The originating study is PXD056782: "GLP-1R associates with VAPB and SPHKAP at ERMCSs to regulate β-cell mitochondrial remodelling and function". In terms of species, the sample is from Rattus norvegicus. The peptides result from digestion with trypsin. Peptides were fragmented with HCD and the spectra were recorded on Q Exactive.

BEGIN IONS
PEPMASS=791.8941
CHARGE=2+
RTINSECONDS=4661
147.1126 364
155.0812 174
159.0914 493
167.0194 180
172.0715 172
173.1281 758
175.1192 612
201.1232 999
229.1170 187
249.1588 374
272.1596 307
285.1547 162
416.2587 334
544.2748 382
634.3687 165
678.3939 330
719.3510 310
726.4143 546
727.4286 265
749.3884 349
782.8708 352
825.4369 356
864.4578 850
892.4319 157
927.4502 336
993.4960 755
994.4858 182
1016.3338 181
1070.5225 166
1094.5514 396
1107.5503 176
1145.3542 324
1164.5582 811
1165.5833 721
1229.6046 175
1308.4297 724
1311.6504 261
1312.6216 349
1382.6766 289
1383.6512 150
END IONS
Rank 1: SIAFGNEGEYVAAVR
Conf.: very strong, 99%
Other candidates: none
Modifications: none
Elemental formula: C70H107N19O23
Calculated monoisotopic mass: 1581.7787 Da
Error: -3.2 ppm
Matched intensity: 44%
Bond coverage: 9 of 14
Species: Rattus norvegicus
Precursor neutral mass: 1581.774 Da
Residues the ladder does not order: S1-I2, G8-E9, Y10-V11, A12-V14
Annotated peaks: {"175.1192": "y1", "416.2587": "y4", "678.3939": "y6", "864.4578": "y8", "993.4960": "y9", "1107.5503": "y10", "1164.5582": "y11", "1311.6504": "y12", "1382.6766": "y13", "201.1232": "b2", "272.1596": "b3", "173.1281": "a2", "172.0715": "internal-GN"}